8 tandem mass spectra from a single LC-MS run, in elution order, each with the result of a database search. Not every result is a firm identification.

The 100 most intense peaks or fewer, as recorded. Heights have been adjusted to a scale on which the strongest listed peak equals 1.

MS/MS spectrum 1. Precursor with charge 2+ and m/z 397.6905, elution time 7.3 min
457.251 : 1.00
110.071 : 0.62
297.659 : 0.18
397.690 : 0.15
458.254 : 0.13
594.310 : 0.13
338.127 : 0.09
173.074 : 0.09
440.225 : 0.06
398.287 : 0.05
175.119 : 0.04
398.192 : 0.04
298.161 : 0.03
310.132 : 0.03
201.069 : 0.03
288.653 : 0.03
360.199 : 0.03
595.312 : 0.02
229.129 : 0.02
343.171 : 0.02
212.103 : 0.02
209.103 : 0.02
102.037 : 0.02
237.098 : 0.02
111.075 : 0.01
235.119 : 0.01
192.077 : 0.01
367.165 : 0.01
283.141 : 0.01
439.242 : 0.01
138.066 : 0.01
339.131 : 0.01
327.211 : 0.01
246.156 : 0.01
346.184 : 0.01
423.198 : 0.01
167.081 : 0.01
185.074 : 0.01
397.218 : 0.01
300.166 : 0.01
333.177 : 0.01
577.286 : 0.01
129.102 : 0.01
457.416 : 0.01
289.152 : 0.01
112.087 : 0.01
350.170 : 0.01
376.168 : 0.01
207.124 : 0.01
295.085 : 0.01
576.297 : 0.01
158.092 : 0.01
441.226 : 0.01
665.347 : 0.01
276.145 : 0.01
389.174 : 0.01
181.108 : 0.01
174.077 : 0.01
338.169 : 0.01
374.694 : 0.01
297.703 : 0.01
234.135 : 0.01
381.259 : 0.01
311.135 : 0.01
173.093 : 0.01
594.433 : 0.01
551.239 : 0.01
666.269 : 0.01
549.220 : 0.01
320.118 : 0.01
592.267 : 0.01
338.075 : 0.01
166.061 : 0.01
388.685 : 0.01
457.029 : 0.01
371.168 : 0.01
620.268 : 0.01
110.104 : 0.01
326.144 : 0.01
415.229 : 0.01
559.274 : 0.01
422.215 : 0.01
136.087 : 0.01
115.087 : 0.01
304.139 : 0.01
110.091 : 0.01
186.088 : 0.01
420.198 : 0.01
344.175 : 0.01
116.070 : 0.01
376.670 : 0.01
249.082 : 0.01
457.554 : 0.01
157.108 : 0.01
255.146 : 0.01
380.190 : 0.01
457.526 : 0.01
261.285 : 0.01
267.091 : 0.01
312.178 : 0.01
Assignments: 175.119: y1+ +R, 246.156: y2+ +A, 360.199: y3+ +N, 457.251: y4+ +P, 229.129: y4++, 594.310: y5+ +H, 297.659: y5++, 665.347: y6+ +A, 333.177: y6++, 201.069: b2+ +[+26.0157]-CA, 338.127: b3+ +H, 549.220: b5+ +PN, 157.108: y1-H2O+, 158.092: y1-NH3+, 343.171: y3-NH3+, 439.242: y4-H2O+, 440.225: y4-NH3+, 577.286: y5-NH3+, 320.118: b3-H2O+, 102.037: a1+, 173.074: a2+, 310.132: a3+, 388.685: parent-H2O++, 389.174: parent-NH3++, 397.690: parent++, 181.108: AH-CO internal, 186.088: NA internal, 207.124: HP-CO internal, 209.103: AH internal, 212.103: PN internal, 235.119: HP internal, 283.141: PNA internal, 420.198: AHPN internal, 110.071: immonium H, 112.087: immonium R-NH3, 111.075: immonium H 13C, 174.077: a2+ 13C, 298.161: y5++ 13C, 311.135: a3+ 13C, 339.131: b3+ 13C, 344.175: y3-NH3+ 13C, 398.192: parent++ 13C, 441.226: y4-NH3+ 13C, 595.312: y5+ 13C
Proposed peptide: [+26.0157]-CAHPNAR
Posterior probability: 85%
Competing matches: other (confidence 15%)
Modified residues: an acetaldehyde adduct on the N-terminus

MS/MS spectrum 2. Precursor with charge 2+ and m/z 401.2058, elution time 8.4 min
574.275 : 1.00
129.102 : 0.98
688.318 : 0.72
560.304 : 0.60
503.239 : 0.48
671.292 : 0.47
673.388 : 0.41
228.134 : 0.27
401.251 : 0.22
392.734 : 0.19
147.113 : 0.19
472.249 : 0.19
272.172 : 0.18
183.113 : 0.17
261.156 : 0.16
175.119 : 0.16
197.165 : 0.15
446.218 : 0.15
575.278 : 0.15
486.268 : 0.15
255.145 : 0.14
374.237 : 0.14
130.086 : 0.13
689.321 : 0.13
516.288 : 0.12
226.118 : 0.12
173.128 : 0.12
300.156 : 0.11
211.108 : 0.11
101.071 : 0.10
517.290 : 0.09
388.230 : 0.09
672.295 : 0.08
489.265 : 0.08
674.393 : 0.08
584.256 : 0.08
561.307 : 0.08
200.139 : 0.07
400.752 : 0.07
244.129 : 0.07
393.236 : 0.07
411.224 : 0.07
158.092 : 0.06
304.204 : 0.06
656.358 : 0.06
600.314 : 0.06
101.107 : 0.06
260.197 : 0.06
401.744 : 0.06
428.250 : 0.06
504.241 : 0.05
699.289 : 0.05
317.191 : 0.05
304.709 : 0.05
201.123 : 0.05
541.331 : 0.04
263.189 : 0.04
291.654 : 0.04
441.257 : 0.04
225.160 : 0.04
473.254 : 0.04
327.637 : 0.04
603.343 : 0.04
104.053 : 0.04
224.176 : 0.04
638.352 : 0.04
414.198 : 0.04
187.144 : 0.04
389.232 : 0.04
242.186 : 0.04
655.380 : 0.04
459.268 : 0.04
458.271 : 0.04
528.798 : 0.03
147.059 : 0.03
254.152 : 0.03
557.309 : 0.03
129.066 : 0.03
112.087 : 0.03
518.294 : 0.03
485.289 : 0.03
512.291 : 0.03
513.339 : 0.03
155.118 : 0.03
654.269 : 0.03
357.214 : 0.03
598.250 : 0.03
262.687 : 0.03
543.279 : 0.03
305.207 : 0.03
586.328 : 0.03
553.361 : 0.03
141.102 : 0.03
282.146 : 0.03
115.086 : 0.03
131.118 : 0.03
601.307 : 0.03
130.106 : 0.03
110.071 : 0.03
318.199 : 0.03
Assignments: 175.119: y1+ +R, 272.172: y2+ +P, 446.218: y3+ +C[+71.0371], 503.239: y4+ +G, 574.275: y5+ +A, 688.318: y6+ +N, 228.134: b2+ +LN, 158.092: y1-NH3+, 255.145: y2-NH3+, 671.292: y6-NH3+, 211.108: b2-NH3+, 282.146: b3-NH3+, 200.139: a2+, 112.087: immonium R-NH3, 504.241: y4+ 13C, 575.278: y5+ 13C, 672.295: y6-NH3+ 13C, 689.321: y6+ 13C
Proposed peptide: LNAGC[+71.0371]PR
Posterior probability: 90%
Competing matches: -
Modified residues: propionamide on C5

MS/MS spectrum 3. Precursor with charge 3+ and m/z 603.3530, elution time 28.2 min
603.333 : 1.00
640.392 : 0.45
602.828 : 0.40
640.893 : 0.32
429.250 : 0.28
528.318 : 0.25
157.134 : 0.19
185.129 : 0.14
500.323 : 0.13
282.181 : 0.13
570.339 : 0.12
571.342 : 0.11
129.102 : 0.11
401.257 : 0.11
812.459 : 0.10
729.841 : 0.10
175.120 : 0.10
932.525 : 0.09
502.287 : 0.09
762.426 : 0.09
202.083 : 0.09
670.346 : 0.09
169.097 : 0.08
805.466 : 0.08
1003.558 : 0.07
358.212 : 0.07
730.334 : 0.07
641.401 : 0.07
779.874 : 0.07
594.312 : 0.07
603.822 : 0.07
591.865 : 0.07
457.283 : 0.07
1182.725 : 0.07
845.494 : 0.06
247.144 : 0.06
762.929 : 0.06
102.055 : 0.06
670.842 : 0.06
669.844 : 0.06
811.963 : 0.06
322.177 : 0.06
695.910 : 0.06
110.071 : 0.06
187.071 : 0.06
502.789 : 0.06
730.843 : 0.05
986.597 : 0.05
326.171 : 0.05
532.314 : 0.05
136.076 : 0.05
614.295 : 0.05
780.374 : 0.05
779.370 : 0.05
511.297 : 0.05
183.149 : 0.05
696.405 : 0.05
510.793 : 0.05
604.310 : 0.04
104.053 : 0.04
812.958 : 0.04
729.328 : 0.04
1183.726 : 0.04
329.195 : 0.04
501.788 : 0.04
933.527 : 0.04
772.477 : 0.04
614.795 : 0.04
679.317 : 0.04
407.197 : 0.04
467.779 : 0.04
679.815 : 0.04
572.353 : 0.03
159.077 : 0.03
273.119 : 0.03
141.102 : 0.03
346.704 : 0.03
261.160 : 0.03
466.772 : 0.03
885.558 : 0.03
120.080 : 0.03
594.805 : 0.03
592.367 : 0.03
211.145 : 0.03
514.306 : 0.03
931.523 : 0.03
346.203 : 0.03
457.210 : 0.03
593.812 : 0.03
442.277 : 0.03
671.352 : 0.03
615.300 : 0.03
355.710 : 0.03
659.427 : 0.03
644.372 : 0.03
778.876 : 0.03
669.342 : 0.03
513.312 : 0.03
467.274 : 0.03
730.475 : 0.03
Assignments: 175.120: y1+ +R, 644.372: y6+, 772.477: y7+ +K, 885.558: y8+ +I, 986.597: y9+ +T, 1182.725: y11+ +PV, 591.865: y11++, 640.392: y12++ +P, 762.426: y14++ +DE, 811.963: y15++ +V, 185.129: b2+ +AL, 695.910: y13-H2O++, 157.134: a2+, 102.055: immonium E, 592.367: y11++ 13C, 640.893: y12++ 13C, 641.401: y12++ 13C2, 762.929: y14++ 13C, 812.459: y15++ 13C, 812.958: y15++ 13C2, 1183.726: y11+ 13C
Proposed peptide: ALVDEPPVTIKEGGIIR selected as M+1
Posterior probability: 99%
Competing matches: -
Modified residues: none

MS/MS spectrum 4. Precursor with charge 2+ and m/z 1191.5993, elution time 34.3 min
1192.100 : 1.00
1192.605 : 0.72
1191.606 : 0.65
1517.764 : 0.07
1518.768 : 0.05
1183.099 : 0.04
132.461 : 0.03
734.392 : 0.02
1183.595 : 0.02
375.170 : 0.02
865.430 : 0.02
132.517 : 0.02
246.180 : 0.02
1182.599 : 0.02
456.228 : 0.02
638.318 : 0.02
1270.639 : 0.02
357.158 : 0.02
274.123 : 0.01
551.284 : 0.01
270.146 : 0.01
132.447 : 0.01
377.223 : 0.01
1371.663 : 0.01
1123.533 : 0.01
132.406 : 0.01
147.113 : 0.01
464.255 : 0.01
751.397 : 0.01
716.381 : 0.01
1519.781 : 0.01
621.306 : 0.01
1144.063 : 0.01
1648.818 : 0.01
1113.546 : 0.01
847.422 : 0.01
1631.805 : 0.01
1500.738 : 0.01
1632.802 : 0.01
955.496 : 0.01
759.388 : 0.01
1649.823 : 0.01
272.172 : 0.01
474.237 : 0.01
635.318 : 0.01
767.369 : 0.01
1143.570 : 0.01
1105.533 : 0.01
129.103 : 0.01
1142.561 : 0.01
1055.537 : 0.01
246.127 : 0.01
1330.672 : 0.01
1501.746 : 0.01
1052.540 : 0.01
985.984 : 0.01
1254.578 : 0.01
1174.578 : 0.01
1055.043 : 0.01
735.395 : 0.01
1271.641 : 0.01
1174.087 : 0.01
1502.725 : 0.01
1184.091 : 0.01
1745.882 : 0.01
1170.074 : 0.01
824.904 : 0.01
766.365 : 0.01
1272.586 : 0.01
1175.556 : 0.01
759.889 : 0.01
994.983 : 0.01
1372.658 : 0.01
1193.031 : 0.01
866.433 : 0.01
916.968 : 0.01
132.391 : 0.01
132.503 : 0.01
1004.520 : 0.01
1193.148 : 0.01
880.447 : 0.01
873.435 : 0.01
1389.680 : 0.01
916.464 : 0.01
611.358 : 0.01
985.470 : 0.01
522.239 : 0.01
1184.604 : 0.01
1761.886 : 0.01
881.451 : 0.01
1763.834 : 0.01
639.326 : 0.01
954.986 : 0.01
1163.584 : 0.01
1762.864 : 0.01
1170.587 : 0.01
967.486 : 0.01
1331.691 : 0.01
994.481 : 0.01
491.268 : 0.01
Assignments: 147.113: y1+ +K, 246.180: y2+ +V, 377.223: y3+ +M, 464.255: y4+ +S, 551.284: y5+ +S, 638.318: y6+ +S, 751.397: y7+ +L, 880.447: y8+ +E, 1052.540: y10+ +TA, 1517.764: y14+, 759.388: y14++, 1648.818: y15+ +M, 824.904: y15++, 1761.886: y16+ +L, 954.986: y17++ +F, 1004.520: y18++ +V, 1055.043: y19++ +T, 274.123: b2+ +VC[+71.0371], 375.170: b3+ +T, 474.237: b4+ +V, 621.306: b5+ +F, 734.392: b6+ +L, 865.430: b7+ +M, 1330.672: b11+, 1502.725: b13+ +TA, 1631.805: b14+ +E, 916.464: b16++ +LS, 129.103: y1-H2O+, 1500.738: y14-NH3+, 357.158: b3-H2O+, 456.228: b4-H2O+, 716.381: b6-H2O+, 847.422: b7-H2O+, 994.481: b18-H2O++, 246.127: a2+, 1182.599: parent-H2O++, 1183.099: parent-NH3++, 1191.606: parent++, 491.268: VFLM internal, 522.239: C[+71.0371]TVF internal, 639.326: y6+ 13C, 735.395: b6+ 13C, 759.889: y14++ 13C, 866.433: b7+ 13C, 881.451: y8+ 13C, 916.968: b16++ 13C, 994.983: b18-H2O++ 13C, 1055.537: y19++ 13C, 1183.595: parent-NH3++ 13C, 1184.091: parent-NH3++ 13C2, 1192.100: parent++ 13C, 1192.605: parent++ 13C2, 1501.746: y14-NH3+ 13C, 1518.768: y14+ 13C, 1519.781: y14+ 13C2, 1632.802: b14+ 13C, 1649.823: y15+ 13C
Proposed peptide: VC[+71.0371]TVFLMPPRDTAELSSSMVK
Posterior probability: 75%
Competing matches: other (confidence 25%)

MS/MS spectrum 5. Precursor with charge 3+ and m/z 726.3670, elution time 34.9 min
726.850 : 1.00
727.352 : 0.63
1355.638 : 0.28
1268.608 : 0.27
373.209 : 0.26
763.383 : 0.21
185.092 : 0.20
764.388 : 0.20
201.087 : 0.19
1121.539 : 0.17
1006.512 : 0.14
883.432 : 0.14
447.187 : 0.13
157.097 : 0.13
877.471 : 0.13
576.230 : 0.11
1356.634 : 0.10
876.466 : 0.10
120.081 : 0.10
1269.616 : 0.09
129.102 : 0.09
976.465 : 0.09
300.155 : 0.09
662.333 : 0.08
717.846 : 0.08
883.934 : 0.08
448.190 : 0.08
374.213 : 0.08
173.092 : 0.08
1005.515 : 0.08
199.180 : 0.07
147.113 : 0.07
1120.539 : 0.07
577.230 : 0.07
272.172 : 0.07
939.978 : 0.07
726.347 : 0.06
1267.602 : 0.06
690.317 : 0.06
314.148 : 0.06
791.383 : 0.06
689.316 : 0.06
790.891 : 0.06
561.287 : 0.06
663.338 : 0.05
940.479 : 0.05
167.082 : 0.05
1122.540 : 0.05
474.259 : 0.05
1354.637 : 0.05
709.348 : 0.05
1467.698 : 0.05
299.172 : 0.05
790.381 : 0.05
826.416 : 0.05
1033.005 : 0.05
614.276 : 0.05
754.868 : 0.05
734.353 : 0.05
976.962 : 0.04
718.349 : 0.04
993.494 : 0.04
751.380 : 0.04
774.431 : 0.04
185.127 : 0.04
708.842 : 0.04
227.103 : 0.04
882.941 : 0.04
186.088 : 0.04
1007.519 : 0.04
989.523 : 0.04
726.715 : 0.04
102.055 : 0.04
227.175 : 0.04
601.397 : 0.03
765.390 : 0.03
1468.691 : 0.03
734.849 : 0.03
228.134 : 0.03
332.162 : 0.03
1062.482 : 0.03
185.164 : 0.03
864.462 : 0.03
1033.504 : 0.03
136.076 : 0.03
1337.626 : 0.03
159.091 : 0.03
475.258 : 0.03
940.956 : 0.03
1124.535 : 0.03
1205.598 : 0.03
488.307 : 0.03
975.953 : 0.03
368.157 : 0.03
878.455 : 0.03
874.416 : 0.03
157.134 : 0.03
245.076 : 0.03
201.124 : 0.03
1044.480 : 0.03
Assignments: 147.113: y1+ +K, 774.431: y6+, 790.381: y13++, 882.941: y15++ +NA, 201.087: b2+ +AE, 300.155: b3+ +V, 826.416: b8+, 129.102: y1-H2O+, 874.416: y15-NH3++, 173.092: a2+, 102.055: immonium E, 120.081: immonium F
Proposed peptide: AEVLNAIDFDSDLC[+71.0371]ISRPK
Posterior probability: 90%
Competing matches: -
Modified residues: propionamide on C14

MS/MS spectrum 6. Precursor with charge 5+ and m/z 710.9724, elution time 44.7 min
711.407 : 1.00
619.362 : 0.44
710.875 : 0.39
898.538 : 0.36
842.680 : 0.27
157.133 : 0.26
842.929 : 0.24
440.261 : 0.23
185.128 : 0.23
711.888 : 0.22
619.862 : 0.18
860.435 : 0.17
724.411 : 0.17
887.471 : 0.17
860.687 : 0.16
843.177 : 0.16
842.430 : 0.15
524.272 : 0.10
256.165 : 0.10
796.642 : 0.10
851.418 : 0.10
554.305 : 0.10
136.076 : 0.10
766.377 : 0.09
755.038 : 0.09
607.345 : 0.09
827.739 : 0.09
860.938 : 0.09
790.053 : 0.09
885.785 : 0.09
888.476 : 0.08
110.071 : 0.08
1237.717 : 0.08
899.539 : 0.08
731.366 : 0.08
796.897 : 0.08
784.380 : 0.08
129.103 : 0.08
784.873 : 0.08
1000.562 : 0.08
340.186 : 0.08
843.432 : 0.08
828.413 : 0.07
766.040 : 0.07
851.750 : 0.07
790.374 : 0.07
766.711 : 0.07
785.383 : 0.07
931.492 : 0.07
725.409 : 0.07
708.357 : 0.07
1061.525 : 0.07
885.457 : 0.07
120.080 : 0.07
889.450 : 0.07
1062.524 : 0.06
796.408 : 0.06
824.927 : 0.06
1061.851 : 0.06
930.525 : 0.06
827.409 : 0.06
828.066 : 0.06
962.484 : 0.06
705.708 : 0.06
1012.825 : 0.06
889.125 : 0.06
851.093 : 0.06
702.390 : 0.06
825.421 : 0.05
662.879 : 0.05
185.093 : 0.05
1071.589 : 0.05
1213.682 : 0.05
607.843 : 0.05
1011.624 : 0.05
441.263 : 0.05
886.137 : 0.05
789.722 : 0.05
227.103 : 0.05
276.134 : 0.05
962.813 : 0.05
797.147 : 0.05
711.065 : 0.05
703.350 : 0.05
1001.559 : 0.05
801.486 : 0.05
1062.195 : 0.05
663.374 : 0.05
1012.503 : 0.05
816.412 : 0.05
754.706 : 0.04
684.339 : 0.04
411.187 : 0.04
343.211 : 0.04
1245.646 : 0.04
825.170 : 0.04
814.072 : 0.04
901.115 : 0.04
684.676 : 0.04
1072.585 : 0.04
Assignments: 343.211: y3+ +PAR, 440.261: y4+ +P, 554.305: y5+ +N, 724.411: y7+ +GL, 887.471: y8+ +Y, 1000.562: y9+ +L, 1071.589: y10+ +A, 1245.646: y11+ +C[+71.0371], 885.457: y25+++, 1012.503: y28+++ +DEH, 1061.525: y29+++ +F, 185.128: b2+ +LA, 256.165: b3+ +A, 827.409: b23+++, 851.093: b24+++ +A, 157.133: a2+, 110.071: immonium H, 120.080: immonium F, 136.076: immonium Y, 441.263: y4+ 13C, 725.409: y7+ 13C, 827.739: b23+++ 13C, 828.066: b23+++ 13C2, 885.785: y25+++ 13C, 888.476: y8+ 13C, 1001.559: y9+ 13C, 1061.851: y29+++ 13C, 1062.195: y29+++ 13C2, 1062.524: y29+++ 13C3, 1072.585: y10+ 13C
Proposed peptide: LAALFDEHGALDRLQGFVSGHAC[+71.0371]ALYGLNPPAR
Posterior probability: 30%
Competing matches: other (confidence 70%)

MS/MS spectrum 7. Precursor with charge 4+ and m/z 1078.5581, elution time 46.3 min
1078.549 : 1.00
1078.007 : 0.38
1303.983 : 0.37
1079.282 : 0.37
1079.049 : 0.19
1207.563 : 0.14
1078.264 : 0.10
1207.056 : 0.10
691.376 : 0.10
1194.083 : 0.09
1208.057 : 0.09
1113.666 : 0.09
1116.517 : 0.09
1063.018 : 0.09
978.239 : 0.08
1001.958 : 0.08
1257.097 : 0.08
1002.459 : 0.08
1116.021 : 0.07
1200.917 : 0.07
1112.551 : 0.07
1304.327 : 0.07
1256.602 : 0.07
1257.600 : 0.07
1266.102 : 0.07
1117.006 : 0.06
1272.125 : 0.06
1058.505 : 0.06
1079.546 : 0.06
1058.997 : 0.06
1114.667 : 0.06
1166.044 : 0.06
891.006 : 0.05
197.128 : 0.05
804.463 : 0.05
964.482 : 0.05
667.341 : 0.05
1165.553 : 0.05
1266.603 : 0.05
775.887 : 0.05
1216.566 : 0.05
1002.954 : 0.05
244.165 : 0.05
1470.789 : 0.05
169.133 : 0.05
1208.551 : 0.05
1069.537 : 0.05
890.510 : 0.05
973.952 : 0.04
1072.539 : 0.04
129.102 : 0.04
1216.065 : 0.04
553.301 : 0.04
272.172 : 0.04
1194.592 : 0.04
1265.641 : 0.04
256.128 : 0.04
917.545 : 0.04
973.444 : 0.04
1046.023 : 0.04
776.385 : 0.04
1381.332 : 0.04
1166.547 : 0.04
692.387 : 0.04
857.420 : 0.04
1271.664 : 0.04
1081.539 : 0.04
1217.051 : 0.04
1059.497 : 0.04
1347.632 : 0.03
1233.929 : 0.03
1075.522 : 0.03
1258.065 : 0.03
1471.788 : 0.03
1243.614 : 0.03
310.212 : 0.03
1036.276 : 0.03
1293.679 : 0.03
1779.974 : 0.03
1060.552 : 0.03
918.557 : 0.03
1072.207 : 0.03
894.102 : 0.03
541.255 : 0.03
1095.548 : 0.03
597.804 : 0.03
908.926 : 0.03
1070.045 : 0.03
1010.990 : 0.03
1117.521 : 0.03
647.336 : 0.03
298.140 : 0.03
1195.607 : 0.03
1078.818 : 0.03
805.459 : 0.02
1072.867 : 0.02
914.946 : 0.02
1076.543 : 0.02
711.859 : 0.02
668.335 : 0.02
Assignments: 244.165: y2+ +PK, 691.376: y6+, 804.463: y7+ +L, 917.545: y8+ +I, 1113.666: y10+ +PV, 1470.789: y14+, 1779.974: y17+ +PVL, 890.510: y17++, 541.255: b9++, 597.804: b10++ +L, 1293.679: b11+ +V, 647.336: b11++, 711.859: b12++ +E, 775.887: b13++ +Q, 857.420: b14++ +Y, 908.926: b15++ +C, 973.444: b16++ +E, 1001.958: b17++ +G, 1058.505: b18++ +I, 1116.021: b19++ +D, 1165.553: b20++ +V, 1216.065: b21++ +T, 129.102: y1-H2O+, 1207.056: b21-H2O++, 1256.602: b22-H2O++, 310.212: PVL internal, 553.301: PVLGGE internal, 776.385: b13++ 13C, 805.459: y7+ 13C, 891.006: y17++ 13C, 973.952: b16++ 13C, 1002.459: b17++ 13C, 1002.954: b17++ 13C2, 1114.667: y10+ 13C, 1116.517: b19++ 13C, 1207.563: b21-H2O++ 13C, 1208.057: b21-H2O++ 13C2, 1208.551: b21-H2O++ 13C3, 1216.566: b21++ 13C, 1257.097: b22-H2O++ 13C, 1257.600: b22-H2O++ 13C2, 1471.788: y14+ 13C
Proposed peptide: RLMEEGHEVLVEQYCEGIDVTVPVLGGENPVILGYVQPK selected as M+2
Posterior probability: 99%
Competing matches: -
Modified residues: none

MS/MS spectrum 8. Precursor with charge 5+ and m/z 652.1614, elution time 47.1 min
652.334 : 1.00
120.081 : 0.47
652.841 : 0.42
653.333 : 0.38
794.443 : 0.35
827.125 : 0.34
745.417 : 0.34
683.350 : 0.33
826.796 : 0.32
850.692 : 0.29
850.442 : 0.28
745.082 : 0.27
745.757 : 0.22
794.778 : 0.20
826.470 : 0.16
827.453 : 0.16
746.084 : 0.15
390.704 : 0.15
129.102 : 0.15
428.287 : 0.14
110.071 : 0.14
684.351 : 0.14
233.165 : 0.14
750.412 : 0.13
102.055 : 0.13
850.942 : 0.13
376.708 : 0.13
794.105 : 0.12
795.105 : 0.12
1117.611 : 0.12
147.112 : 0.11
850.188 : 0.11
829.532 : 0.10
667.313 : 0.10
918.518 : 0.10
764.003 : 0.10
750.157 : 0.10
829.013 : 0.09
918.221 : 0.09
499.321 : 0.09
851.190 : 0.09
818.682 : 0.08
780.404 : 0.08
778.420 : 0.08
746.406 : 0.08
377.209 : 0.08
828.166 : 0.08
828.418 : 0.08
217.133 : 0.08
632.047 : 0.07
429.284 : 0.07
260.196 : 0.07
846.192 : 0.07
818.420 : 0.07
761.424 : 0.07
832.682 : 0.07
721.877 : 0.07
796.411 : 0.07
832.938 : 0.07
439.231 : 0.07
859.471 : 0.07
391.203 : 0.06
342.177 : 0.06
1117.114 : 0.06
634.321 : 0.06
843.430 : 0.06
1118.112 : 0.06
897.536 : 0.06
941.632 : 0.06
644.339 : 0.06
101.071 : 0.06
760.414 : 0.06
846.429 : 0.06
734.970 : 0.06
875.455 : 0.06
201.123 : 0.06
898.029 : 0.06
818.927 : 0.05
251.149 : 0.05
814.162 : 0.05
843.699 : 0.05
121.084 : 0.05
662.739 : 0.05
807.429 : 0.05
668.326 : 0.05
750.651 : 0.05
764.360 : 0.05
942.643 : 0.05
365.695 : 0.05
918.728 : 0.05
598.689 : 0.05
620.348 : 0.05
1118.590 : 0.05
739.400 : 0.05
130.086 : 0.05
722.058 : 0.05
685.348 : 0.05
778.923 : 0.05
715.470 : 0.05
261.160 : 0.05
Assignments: 147.112: y1+ +K, 260.196: y2+ +L, 715.470: y6+, 941.632: y8+ +IL, 734.970: y13++, 829.013: y15++ +MG, 897.536: y16++ +H, 598.689: y16+++, 1117.114: y21++, 745.082: y21+++, 794.105: y22+++ +F, 826.470: y23+++ +P, 261.160: b2+ +FL, 683.350: b6+, 342.177: b6++, 780.404: b7+ +P, 390.704: b7++, 439.231: b8++ +P, 129.102: y1-H2O+, 130.086: y1-NH3+, 233.165: a2+, 110.071: immonium H, 120.081: immonium F, 121.084: immonium F 13C, 391.203: b7++ 13C, 684.351: b6+ 13C, 685.348: b6+ 13C2, 745.417: y21+++ 13C, 745.757: y21+++ 13C2, 942.643: y8+ 13C, 1117.611: y21++ 13C, 1118.112: y21++ 13C2
Proposed peptide: FLLHDGPPFAN[-17.0265]GDVHMGTALNKILKDLVLK
Posterior probability: 35%
Competing matches: other (confidence 65%)

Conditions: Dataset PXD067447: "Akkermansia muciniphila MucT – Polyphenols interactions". Sample from Akkermansia muciniphila ATCC BAA-835. Peptides were generated by digestion with trypsin. These are HCD spectra acquired on Orbitrap Exploris 480.